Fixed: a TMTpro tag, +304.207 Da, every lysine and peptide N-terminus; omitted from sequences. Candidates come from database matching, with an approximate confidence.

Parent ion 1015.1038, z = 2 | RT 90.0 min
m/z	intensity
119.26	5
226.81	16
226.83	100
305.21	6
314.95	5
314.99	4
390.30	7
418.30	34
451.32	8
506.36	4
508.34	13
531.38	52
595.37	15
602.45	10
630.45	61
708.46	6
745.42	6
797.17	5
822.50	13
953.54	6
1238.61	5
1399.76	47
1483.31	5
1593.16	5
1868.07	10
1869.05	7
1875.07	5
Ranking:
1) LLVPTTFMNLSGK (confidence 0.99)
PTMs: only the fixed ones
Theoretical neutral mass: 2028.1939 Da
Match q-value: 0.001
Neutral mass: 2028.193 Da
Residues whose order the peaks leave open: P4-F7
Peak annotations: whole tag at 305.21, a1 at 390.30, b1 at 418.30, y1 at 451.32, y2 at 508.34, b2 at 531.38, y3 at 595.37, a3 at 602.45, b3 at 630.45, y4 at 708.46, y5 at 822.50, y6 at 953.54, y10 at 1399.76

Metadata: The protease used was trypsin. Acquired on Orbitrap Fusion Lumos.